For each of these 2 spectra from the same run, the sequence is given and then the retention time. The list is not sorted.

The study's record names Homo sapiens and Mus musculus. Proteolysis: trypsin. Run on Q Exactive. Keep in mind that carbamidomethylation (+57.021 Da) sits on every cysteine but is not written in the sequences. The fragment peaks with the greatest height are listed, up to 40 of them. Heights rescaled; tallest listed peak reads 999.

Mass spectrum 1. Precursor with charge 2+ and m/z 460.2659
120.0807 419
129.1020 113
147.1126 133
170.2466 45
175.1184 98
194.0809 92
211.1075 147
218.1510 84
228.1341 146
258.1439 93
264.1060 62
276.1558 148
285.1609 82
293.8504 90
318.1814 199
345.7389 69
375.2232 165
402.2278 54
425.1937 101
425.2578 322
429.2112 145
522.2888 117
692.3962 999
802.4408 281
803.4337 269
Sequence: VQGIFVEK
P(correct): 0.99
Fragment assignments:
120.0807 419 imm(F)
129.1020 113 y1-H2O
147.1126 133 y1
170.2466 45 none
175.1184 98 none
194.0809 92 none
211.1075 147 b2-NH3
218.1510 84 none
228.1341 146 b2
258.1439 93 y2-H2O
264.1060 62 none
276.1558 148 y2
285.1609 82 none
293.8504 90 none
318.1814 199 GIF internal
345.7389 69 none
375.2232 165 y3
402.2278 54 none
425.1937 101 none
425.2578 322 none
429.2112 145 none
522.2888 117 y4
692.3962 999 y6
802.4408 281 y7-H2O
803.4337 269 y7-NH3
Recorded at 39.8 min

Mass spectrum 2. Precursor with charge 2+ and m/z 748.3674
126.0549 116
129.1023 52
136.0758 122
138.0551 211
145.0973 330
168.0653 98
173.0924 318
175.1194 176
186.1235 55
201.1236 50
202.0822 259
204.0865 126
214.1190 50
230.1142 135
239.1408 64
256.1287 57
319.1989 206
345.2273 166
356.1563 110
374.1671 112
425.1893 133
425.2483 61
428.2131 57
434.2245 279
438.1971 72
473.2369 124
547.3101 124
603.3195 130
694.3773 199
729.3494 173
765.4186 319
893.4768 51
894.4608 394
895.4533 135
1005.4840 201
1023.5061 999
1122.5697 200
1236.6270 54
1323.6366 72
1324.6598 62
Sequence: TASNVEEAFIN[+0.9840]TAK
P(correct): 0.99
Fragment assignments:
126.0549 116 none
129.1023 52 y1-H2O
136.0758 122 none
138.0551 211 none
145.0973 330 a2
168.0653 98 none
173.0924 318 b2
175.1194 176 none
186.1235 55 NV-CO internal
201.1236 50 y2-NH3
202.0822 259 SN internal
204.0865 126 none
214.1190 50 NV internal
230.1142 135 none
239.1408 64 none
256.1287 57 none
319.1989 206 y3
345.2273 166 none
356.1563 110 b4-H2O
374.1671 112 b4
425.1893 133 none
425.2483 61 none
428.2131 57 none
434.2245 279 y4
438.1971 72 none
473.2369 124 b5
547.3101 124 y5
603.3195 130 none
694.3773 199 y6
729.3494 173 none
765.4186 319 y7
893.4768 51 none
894.4608 394 y8
895.4533 135 none
1005.4840 201 y9-H2O
1023.5061 999 y9
1122.5697 200 y10
1236.6270 54 y11
1323.6366 72 y12
1324.6598 62 none
Recorded at 56.4 min